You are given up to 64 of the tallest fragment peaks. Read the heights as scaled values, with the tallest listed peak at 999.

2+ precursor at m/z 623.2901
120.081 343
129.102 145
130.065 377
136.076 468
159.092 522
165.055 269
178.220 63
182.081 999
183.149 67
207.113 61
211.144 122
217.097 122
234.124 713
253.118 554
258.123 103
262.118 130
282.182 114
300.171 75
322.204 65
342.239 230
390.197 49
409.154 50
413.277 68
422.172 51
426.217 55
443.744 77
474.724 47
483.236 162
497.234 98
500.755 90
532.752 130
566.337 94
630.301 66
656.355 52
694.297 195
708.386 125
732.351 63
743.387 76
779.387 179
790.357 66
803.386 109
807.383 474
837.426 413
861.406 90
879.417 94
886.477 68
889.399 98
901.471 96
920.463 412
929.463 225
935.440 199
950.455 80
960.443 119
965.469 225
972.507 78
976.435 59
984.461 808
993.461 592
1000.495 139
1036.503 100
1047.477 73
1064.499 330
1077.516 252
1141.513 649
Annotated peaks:
* 182.08 = y1
* 253.12 = y2
* 708.39 = y5
* 837.43 = y6
* 984.46 = y7
* 262.12 = b2
* 409.15 = b3
* 694.30 = b5
* 807.38 = b6
* 993.46 = b7
* 497.23 = b7²⁺
* 1064.50 = b8
* 532.75 = b8²⁺
* 920.46 = y7-CH4SO
* 630.30 = b5-CH4SO
* 743.39 = b6-CH4SO
* 790.36 = b6-NH3
* 929.46 = b7-CH4SO
* 976.44 = b7-NH3
* 1000.50 = b8-CH4SO
* 1047.48 = b8-NH3
* 234.12 = a2
* 779.39 = a6
* 965.47 = a7
* 1036.50 = a8
* 258.12 = WA internal
* 300.17 = LW internal
* 120.08 = imm F
* 136.08 = imm Y
* 159.09 = imm W
Plausible peptides: {"NFM[+15.9949]ERLWAY": "near certain, 99%"}
Elemental formula: C58H80N14O15S
Precursor mass error: +0.7 ppm
Explained intensity: 67%
Protein match: Inter-alpha-trypsin inhibitor heavy chain H4 (ITIH4, Q14624)
Protein's organism: Homo sapiens

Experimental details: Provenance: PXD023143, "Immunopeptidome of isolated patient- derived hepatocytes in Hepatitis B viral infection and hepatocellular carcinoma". Species: Homo sapiens. Experimental condition: extract: HLA-I bound peptides (immunoprecipitation). Digestion: none; peptides measured without protease treatment. The spectra come from Orbitrap Fusion Lumos, and fragmentation was by HCD.